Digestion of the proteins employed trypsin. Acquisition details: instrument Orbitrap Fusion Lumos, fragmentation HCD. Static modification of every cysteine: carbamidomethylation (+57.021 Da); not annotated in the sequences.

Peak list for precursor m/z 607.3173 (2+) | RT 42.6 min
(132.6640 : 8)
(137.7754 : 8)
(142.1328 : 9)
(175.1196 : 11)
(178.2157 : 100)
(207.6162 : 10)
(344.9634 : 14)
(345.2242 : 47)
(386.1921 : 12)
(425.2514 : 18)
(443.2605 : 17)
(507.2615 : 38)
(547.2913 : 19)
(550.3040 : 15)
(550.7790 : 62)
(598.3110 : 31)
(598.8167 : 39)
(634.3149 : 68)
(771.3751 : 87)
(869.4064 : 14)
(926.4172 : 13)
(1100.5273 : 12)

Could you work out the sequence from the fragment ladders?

Precursor neutral mass is 1212.620 Da (m/z 607.3173, charge state 2+).

y series read C-terminus first; origin at water plus a proton (19.018):
y1 175.1196: +156.1018 = R
y3 345.2242: +170.1046 = a gap that may be A + V, or G + L/I (this step gives no order)
y5 547.2913: +202.0671 = a gap that may be A + M, or D + S (this step gives no order)
y6 634.3149: +87.0236 = S
y7 771.3751: +137.0602 = H
y? 1100.5273: +329.1522 = residues not identified by this step
From the final y ion to the whole peptide (MH+): 113.10 = L/I

b series, N-terminal residue first, counted from a proton (1.007):
b? 443.2605: +442.2532 = residues not identified by this step
b? 869.4064: +426.1459 = residues not identified by this step
b? 926.4172: +57.0108 = G
Last b ion to whole peptide (MH+, less water): 269.20 = a gap that may be L/I + R (this step gives no order)

Given the precursor mass, the b ion at 926.4172 and the y ion at 175.1196 break bonds that are 113.10 apart: L/I

These singly charged ions give only part of the sequence: L[329.1522 Da]HS[202.0671 Da]GLR. I and L are not distinguished.

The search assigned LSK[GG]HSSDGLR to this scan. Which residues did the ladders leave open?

329.1522: SK[GG], 329.170 by calculation
202.0671: SD, 202.059 by calculation
The whole peptide comes to 1212.621 Da, against 1212.620 measured.

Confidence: 99%
Fragment matches:
  175.12 y1
  345.22 y3
  386.19 y7++
  425.25 b3-H2O
  443.26 b3
  507.26 y8++
  547.29 y5
  550.78 y9++
  598.31 parent-H2O++
  598.82 parent-H2O++ isotope
  634.31 y6
  771.38 y7
  869.41 b7
  926.42 b8
  1100.53 y9